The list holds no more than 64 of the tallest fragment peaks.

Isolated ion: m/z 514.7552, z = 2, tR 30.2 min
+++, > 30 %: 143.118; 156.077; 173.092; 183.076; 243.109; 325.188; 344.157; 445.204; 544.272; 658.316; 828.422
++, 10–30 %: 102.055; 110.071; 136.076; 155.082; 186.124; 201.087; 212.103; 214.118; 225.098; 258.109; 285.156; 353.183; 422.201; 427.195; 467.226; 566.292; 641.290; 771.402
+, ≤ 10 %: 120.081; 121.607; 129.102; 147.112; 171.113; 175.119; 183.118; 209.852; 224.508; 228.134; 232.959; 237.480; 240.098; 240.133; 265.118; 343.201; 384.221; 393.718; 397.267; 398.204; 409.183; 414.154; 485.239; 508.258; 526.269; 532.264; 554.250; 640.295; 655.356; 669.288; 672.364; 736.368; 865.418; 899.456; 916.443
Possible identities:
* EAGLNVTTSH: 99%
Modifications: none; Explained intensity: 75%; Backbone bonds with an ion: 9 of 9; Protein: D-3-phosphoglycerate dehydrogenase (PHGDH, O43175); Position in protein: 399-408; Organism: Homo sapiens; Residues whose order the peaks leave open: none
Interpreted peaks: a1+ = 102.055; imm(H) = 110.071; internal GL-CO = 143.118; y1+ = 156.077; internal GL = 171.113; a2+ = 173.092; b2-H2O+ = 183.076; internal NV-CO = 186.124; b2+ = 201.087; internal NV = 214.118; y2-H2O+ = 225.098; internal LN = 228.134; b3-H2O+ = 240.098; y2+ = 243.109; b3+ = 258.109; internal GLN = 285.156; y3+ = 344.157; b4-H2O+ = 353.183; internal GLNV = 384.221; y4-H2O+ = 427.195; y4+ = 445.204; b5-H2O+ = 467.226; b5+ = 485.239; y5+ = 544.272; b6-H2O+ = 566.292; y6-NH3+ = 641.290; y6+ = 658.316; y7+ = 771.402; y8+ = 828.422; y9+ = 899.456

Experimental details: Sample from Homo sapiens. Fragmentation = HCD.